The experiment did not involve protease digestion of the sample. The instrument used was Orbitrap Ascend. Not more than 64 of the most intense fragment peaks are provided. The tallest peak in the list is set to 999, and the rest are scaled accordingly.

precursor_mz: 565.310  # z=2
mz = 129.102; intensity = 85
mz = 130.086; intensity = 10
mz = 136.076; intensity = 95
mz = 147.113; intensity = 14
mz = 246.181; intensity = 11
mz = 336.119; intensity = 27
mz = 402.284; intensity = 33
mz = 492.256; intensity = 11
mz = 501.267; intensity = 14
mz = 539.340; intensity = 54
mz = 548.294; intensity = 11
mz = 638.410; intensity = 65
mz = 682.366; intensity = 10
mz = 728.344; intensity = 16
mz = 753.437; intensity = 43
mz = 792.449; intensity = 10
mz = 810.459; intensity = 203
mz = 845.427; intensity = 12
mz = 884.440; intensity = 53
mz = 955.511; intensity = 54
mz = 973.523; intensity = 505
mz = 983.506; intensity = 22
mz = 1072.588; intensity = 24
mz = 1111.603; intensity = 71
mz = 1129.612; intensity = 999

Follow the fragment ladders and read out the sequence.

Since the precursor at m/z 565.310 has charge 2+, its neutral mass is 1128.605 Da.

Starting from water plus a proton (19.018), the y series reads from the C-terminus:
y1 147.113: +128.095 = K
y2 246.181: +99.068 = V
y3 402.284: +156.103 = R
y4 539.340: +137.056 = H
y5 638.410: +99.070 = V
y6 753.437: +115.027 = D
y7 810.459: +57.022 = G
y8 973.523: +163.064 = Y
y9 1072.588: +99.065 = V
Remaining mass between the last y ion and MH+: 57.02 = G

Reading from the N-terminal end, the b series starts at a proton (1.007):
b? 728.344: +727.337 = a gap that this step does not resolve
b? 884.440: +156.096 = R
b? 983.506: +99.066 = V
The gap from the last b ion to the whole peptide (MH+, less water) is 128.10, which corresponds to K

GVYGDVHRVK matches; calculated mass 1128.604 Da.

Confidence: secure
Fragment matches: 129.102 = a2+, 130.086 = y1-NH3+, 136.076 = imm Y, 147.113 = y1+, 246.181 = y2+, 336.119 = int(YGD), 402.284 = y3+, 492.256 = b9++, 539.340 = y4+, 638.410 = y5+, 728.344 = b7+, 753.437 = y6+, 792.449 = y7-H2O+, 810.459 = y7+, 884.440 = b8+, 955.511 = y8-H2O+, 973.523 = y8+, 983.506 = b9+, 1072.588 = y9+, 1129.612 = parent+